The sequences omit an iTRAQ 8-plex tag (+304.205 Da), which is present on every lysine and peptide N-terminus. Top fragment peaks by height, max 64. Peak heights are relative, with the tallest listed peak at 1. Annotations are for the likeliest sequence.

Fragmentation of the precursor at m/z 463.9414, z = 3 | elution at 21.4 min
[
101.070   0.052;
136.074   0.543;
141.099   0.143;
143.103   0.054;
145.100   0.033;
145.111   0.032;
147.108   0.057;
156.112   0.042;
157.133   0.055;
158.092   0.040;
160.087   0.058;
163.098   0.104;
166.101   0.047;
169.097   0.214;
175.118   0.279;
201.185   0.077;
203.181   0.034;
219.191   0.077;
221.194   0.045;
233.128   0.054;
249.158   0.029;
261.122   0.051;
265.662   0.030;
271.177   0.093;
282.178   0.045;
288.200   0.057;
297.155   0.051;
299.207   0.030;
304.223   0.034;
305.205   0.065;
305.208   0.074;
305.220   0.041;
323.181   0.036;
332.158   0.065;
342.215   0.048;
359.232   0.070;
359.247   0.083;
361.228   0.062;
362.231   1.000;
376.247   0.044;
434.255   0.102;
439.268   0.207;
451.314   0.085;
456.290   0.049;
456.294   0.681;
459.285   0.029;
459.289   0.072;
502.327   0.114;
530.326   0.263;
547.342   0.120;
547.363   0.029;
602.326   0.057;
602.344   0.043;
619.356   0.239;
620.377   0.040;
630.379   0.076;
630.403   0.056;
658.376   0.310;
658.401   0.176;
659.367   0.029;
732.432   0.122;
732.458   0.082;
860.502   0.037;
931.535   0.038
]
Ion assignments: 101.070 [imm(Q)] | 136.074 [imm(Y)] | 158.092 [y1-NH3] | 169.097 [int. PA] | 175.118 [y1] | 233.128 [int. YP-CO] | 261.122 [int. YP] | 271.177 [y2-NH3] | 282.178 [int. PAI] | 288.200 [y2] | 297.155 [int. PAQ] | 332.158 [int. YPA] | 342.215 [y3-NH3] | 359.247 [y3] | 362.231 [b1] | 439.268 [y4-NH3] | 456.294 [y4] | 459.289 [b2] | 502.327 [a3] | 530.326 [b3] | 602.326 [y5-NH3] | 619.356 [y5] | 658.376 [b4] | 732.432 [y6] | 860.502 [y7] | 931.535 [y8]
What it could be: {"GPAQIYPAIR": "99%"}
Calculated mass: 1388.8083 Da
Error: -4.3 ppm
Explained intensity: 68%
Cleavages seen: 9 of 9
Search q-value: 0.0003
Protein's organism: Thermococcus eurythermalis
Residues the ladder does not order: none

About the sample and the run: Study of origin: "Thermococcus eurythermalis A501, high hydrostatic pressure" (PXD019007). organism=Thermococcus eurythermalis. Experimental condition: strain: A501; material: cells; medium: Thermococcales rich medium; genome: CP008887-CP008888. The proteins had been digested by trypsin. Instrument for these spectra: TripleTOF 5600.